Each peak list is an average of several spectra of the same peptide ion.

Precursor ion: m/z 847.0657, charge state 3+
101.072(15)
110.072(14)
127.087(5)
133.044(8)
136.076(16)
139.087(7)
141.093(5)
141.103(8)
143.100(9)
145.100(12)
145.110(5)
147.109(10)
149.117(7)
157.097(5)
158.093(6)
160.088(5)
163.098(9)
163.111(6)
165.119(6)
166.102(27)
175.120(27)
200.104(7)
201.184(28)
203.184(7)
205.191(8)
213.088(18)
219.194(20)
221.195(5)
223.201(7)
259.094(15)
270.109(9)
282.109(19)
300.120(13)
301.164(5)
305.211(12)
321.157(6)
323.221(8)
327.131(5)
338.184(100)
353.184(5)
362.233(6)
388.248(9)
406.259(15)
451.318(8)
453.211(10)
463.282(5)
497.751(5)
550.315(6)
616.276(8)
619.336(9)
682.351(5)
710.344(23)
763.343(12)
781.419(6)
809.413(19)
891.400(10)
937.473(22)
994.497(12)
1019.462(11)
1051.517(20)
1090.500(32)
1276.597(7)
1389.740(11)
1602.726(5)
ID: [+304.2054]-TGSC[+57.0215]VQGGPDSVAQQFYDYR
Confidence: 99%
Also possible: none
Modifications: an iTRAQ 8-plex tag on the N-terminus and carbamidomethylation on C4; Calculated monoisotopic mass: 2538.1752 Da; Stretches of unproven order: P9-D10, S11-V12
Assigned peaks: 101.072 immonium Q, 133.044 immonium C(cam), 136.076 immonium Y, 158.093 y1-NH3, 175.120 y1, 200.104 internal-AQ, 213.088 internal-PD, 270.109 internal-GPD, 282.109 internal-PDS-H2O, 300.120 internal-PDS, 305.211 whole tag, 321.157 y2-NH3, 327.131 internal-GGPD, 338.184 y2, 406.259 b1, 453.211 y3, 463.282 b2, 550.315 b3, 616.276 y4, 682.351 a4, 710.344 b4, 763.343 y5, 781.419 a5, 809.413 b5, 891.400 y6, 937.473 b6, 994.497 b7, 1019.462 y7, 1051.517 b8, 1090.500 y8, 1276.597 y10, 1602.726 y14

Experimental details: The origin of the sample is Escherichia coli. The fragments were produced by HCD.